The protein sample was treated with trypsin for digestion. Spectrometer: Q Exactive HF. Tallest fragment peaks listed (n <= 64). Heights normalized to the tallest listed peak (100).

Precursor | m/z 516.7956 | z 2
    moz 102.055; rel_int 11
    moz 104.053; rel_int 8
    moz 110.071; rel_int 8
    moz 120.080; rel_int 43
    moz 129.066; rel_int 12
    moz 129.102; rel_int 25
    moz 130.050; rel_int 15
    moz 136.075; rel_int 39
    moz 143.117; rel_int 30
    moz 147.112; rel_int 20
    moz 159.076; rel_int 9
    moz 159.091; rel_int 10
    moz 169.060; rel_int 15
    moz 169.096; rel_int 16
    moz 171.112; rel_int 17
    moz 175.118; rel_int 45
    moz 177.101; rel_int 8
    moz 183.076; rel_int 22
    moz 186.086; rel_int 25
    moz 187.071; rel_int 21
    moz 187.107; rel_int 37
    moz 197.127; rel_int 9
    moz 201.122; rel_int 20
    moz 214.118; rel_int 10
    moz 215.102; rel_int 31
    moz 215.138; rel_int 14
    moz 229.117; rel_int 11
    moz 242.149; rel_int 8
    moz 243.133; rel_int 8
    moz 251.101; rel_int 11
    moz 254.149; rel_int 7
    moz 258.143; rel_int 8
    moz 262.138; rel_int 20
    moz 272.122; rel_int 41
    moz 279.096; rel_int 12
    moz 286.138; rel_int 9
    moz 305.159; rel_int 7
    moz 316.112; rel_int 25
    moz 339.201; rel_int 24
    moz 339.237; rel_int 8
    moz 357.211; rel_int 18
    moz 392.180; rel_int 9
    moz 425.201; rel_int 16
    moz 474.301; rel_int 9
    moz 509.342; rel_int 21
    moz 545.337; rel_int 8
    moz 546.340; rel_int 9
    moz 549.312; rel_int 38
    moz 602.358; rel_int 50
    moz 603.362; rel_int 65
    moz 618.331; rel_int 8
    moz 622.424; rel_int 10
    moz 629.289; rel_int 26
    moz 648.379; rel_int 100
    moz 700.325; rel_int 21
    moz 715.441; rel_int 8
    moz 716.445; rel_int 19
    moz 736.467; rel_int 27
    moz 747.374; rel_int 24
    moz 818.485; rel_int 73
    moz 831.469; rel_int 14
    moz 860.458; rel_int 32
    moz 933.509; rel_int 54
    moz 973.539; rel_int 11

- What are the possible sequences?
  1. VDGIVNLFR (high)

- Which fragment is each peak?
  175.118 y1; 549.312 y4; 648.379 y5; 818.485 y7; 933.509 y8; 215.102 b2; 272.122 b3; 305.159 y2-17; 187.107 a2; 286.138 internal-DGI; 120.080 immonium F

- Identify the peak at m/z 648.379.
  The signal at m/z 648.379 corresponds to y5, namely the last 5 residues (VNLFR), charge 1+.

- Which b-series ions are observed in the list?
  b2 and b3.

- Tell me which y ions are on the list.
  y1, y4, y5, y7 and y8.

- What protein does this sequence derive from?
  T-complex protein 11-like protein 1 (LOC116304231, A0A6P8IUB7, Actinia tenebrosa), residues 155 to 163 (other genes whose proteins hold it: 1).